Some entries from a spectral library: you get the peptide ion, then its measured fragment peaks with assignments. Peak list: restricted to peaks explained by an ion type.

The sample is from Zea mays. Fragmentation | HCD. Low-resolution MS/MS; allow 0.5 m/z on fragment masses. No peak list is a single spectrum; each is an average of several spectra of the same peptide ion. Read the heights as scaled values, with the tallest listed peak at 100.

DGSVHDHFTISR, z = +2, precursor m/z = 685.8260
157.1 7 y1-H2O
175.1 24 y1
242.2 17 b3-H2O
244.1 8 y2-H2O
260.1 26 b3
262.2 13 y2
341.1 9 b4-H2O
375.3 9 y3
438.3 7 y7++
458.3 7 y4-H2O
468.4 18 a5
476.3 21 y4
496.2 24 b5
507.0 93 y8++
556.4 20 y9++
600.0 16 y10++
611.4 23 b6
623.5 39 y5
624.5 10 y5 isotope
628.6 68 y11++
677.1 50 parent-H2O++
748.5 11 b7
760.5 100 y6
761.4 22 y6 isotope
875.5 92 y7
876.5 26 y7 isotope
994.5 8 y8-H2O
1012.6 62 y8
1013.7 20 y8 isotope
ID confidence: 99%

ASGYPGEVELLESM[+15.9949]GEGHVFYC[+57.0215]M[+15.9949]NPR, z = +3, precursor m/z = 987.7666
136.0 98 immonium Y
175.1 21 y1
198.1 49 b3-H2O
272.2 24 y2
351.2 80 a4
815.2 19 y13++
856.4 37 y6
858.9 24 y14++
862.0 79 b17++ or y22+++
923.7 34 y15++
964.3 24 y25+++
980.1 28 y16++ or b19++
1003.5 47 y7 or b10
1036.8 37 y17++
1101.3 68 y18++
1150.8 39 y19++
1239.6 19 y9
1243.8 31 y21++
1292.5 100 y22++
1296.6 18 y10
ID confidence: 99%